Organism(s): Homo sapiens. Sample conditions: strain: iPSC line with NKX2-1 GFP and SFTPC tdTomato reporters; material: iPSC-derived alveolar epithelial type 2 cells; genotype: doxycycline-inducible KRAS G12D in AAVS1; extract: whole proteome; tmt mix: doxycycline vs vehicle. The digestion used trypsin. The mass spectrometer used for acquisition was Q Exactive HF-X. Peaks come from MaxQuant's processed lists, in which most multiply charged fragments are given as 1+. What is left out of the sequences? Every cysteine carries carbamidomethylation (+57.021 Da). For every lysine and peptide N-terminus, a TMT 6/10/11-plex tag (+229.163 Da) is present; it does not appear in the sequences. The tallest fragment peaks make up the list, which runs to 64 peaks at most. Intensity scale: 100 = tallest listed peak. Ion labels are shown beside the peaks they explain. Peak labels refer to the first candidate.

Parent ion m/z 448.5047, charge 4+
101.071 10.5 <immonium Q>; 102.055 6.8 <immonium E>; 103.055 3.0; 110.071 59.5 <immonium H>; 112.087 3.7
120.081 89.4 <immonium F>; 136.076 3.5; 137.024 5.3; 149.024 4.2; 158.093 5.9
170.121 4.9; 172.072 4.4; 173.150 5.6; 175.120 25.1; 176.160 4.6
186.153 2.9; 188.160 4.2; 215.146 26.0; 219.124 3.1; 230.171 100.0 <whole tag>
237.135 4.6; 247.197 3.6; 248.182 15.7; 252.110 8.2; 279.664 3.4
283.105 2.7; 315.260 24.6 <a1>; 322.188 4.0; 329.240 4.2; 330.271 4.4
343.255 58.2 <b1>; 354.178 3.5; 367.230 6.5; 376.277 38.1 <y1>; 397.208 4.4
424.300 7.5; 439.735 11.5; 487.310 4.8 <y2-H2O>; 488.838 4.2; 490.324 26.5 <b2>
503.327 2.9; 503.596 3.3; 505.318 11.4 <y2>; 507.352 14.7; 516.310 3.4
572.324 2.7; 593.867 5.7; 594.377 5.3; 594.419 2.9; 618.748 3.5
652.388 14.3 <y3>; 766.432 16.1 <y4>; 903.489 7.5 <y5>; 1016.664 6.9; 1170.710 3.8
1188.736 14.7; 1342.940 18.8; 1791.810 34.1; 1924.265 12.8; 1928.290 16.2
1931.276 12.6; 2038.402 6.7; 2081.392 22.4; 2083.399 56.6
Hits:
* IFQGNVHNFEK (confidence 99%)
Elemental formula: C77[13C]8H129N19[15N]2O21
Precursor error: +0.9 ppm
Species: Homo sapiens